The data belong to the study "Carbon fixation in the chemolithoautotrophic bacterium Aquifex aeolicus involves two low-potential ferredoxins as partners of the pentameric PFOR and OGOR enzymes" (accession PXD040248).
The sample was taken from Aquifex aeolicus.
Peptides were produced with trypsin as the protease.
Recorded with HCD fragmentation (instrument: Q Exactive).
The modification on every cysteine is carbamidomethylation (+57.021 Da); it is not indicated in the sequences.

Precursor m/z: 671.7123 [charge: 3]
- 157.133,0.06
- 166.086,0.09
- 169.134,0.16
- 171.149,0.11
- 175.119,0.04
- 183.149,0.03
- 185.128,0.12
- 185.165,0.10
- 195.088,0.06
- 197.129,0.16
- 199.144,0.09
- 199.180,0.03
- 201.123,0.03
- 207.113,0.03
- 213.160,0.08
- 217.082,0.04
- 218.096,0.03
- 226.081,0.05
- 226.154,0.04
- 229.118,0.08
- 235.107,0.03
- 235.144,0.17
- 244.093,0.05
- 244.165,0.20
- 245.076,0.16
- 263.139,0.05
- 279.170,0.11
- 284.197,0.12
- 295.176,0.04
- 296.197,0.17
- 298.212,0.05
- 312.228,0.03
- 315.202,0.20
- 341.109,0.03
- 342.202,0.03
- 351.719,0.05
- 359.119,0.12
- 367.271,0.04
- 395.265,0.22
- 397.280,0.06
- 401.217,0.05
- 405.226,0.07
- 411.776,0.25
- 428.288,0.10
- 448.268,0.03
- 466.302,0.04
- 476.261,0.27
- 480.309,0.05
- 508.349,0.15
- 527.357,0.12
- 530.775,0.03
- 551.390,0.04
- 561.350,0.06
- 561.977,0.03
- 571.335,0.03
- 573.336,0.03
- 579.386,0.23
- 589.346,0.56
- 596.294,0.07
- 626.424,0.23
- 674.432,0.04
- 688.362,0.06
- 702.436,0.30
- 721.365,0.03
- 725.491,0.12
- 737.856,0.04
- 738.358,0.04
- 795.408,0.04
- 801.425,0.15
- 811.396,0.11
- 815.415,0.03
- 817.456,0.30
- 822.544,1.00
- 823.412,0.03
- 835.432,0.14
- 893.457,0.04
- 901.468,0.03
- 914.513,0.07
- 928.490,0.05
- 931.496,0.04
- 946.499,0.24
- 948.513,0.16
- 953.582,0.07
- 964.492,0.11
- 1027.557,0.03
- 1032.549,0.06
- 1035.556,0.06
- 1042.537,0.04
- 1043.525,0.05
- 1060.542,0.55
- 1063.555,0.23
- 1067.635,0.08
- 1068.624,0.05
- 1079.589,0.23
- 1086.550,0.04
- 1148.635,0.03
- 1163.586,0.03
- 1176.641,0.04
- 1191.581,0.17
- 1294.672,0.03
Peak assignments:
244.165 y2
315.202 y3
428.288 y4
527.357 y5
626.424 y6
725.491 y7
822.544 y8
411.776 y8 2+
953.582 y9
1067.635 y10
195.088 b2
405.226 b4
476.261 b5
589.346 b6
295.176 b6 2+
702.436 b7
351.719 b7 2+
817.456 b8
946.499 b9
1060.542 b10
530.775 b10 2+
1191.581 b11
596.294 b11 2+
226.154 y2-H2O
1294.672 y12-NH3
571.335 b6-H2O
928.490 b9-H2O
1042.537 b10-H2O
1043.525 b10-NH3
448.268 a5
561.350 a6
674.432 a7
1032.549 a10
1163.586 a11
157.133 internal IA-CO
169.134 internal PV-CO
171.149 internal VV-CO
185.128 internal IA
185.165 internal VI-CO
197.129 internal PV
199.144 internal VV
201.123 internal ID-CO
213.160 internal VI
217.082 internal DE-CO
226.081 internal EN-H2O
229.118 internal ID
244.093 internal EN
245.076 internal DE
284.197 internal VIA
296.197 internal PVV
298.212 internal IAL
312.228 internal VVI
341.109 internal DEN-H2O
342.202 internal LID
359.119 internal DEN
395.265 internal PIAL
508.349 internal PIALI
579.386 internal PVVVIA
Top hit: HGPIALIDENMPVVVIAPK, 0.99
Modified residues: none
Monoisotopic mass: 2012.1129 Da
Error: +1.1 ppm
Matched intensity: 74%
Bond coverage: 15 of 18
Protein: Glutamine--fructose-6-phosphate aminotransferase [isomerizing] (glmS, O66648)
Protein positions: 488-506
Species: Aquifex aeolicus
Neutral mass: 2012.115 Da
Stretches of unproven order: H1-G2, P3-I4, P18-K19